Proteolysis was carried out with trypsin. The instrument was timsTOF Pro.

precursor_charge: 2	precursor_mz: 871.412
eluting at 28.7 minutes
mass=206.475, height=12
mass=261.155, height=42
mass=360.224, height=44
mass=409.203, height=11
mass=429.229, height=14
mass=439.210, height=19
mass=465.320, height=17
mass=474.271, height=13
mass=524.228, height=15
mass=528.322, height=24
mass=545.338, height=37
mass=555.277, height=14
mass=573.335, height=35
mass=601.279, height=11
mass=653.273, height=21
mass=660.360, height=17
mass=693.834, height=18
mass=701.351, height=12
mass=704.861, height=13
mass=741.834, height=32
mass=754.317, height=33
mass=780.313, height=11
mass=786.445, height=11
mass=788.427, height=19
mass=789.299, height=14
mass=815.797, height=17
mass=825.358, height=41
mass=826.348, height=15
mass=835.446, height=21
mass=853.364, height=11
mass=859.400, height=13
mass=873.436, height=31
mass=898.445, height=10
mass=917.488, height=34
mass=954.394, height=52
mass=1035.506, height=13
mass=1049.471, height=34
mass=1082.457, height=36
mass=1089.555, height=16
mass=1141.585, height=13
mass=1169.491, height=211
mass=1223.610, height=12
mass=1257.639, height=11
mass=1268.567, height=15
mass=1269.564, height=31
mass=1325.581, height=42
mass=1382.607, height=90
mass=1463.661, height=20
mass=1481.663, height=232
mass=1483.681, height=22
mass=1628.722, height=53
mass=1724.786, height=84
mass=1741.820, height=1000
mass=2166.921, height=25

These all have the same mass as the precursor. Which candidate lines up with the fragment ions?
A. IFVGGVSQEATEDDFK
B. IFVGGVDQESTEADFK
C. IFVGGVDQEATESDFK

A = IFVGGVSQEATEDDFK. Matched b and y ions stand at 21 for A, 11 for B and 11 for C.

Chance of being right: 99%
Peak labels: 261.155: b2, 360.224: b3, 409.203: y3, 474.271: b5, 524.228: y4, 545.338: a6, 573.335: b6, 653.273: y5, 660.360: b7, 754.317: y6, 788.427: b8, 825.358: y7, 917.488: b9, 954.394: y8, 1082.457: y9, 1089.555: b11, 1169.491: y10, 1268.567: y11, 1325.581: y12, 1382.607: y13, 1463.661: y14-H2O, 1481.663: y14, 1628.722: y15, 1741.820: precursor